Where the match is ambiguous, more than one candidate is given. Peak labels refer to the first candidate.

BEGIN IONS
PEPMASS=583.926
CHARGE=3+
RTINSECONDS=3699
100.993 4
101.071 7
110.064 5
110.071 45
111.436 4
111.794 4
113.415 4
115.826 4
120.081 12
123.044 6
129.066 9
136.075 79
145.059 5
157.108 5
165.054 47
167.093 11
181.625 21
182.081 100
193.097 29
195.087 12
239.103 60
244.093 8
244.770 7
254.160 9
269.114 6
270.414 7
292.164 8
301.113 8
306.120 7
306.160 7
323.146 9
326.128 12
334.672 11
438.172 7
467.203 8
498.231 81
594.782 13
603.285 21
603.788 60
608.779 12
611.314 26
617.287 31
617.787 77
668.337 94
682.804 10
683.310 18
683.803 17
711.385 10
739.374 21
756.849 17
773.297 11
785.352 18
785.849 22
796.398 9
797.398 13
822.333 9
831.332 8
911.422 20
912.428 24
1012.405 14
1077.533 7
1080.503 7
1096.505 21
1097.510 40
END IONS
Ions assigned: 182.081 [y1] | 668.337 [b6] | 498.231 [b4] | 136.075 [imm(Y)] | 239.103 [y2] | 110.071 [imm(H)] | 617.287 [b12(2+)] | 611.314 [b5] | 739.374 [b7] | 1096.505 [b11] | 911.422 [b9] | 195.087 [int GH] | 326.128 [int GHM] | 120.081 [imm(F)] | 334.672 [b6(2+)] | 167.093 [int GH-CO] | 682.804 [b13(2+)] | 323.146 [int QGH] | 796.398 [b8] | 254.160 [b2] | 129.066 [int GA] | 244.093 [int DQ] | 301.113 [int GDQ] | 438.172 [int DQGH] | 101.071 [imm(Q)] | 306.160 [b5(2+)]
Call: RPEDIGAGDQGHMFGY
Conf.: 99%
Competing matches: none in contention
Modifications: none
Formula: C75H108N22O25S
Calculated monoisotopic mass: 1748.7577 Da
Explained intensity: 55%
Bond coverage: 12 of 15
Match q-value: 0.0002
Observed mass: 1748.756 Da
Cleavage: one end was not made by the enzyme

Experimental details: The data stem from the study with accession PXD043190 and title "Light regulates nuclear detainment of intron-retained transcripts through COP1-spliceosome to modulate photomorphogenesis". Source organism: Arabidopsis thaliana. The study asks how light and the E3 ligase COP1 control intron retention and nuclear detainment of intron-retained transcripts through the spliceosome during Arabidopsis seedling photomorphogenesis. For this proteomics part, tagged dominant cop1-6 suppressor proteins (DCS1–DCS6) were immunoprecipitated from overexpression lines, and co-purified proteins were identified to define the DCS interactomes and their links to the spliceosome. Immunoprecipitation of tagged DCS proteins, on-bead Lys-C/trypsin digestion, StageTip cleanup; Easy-nLC 1200 with a 35 cm C18 column, 75 min gradient; Orbitrap Eclipse DDA with HCD fragmentation and ion-trap MS2. Sample details: genotype: DCS2 overexpression (YFP tag); treatment: immunoprecipitation bait DCS2 (YFP tag). Digested with trypsin. Peptide fragmentation: HCD.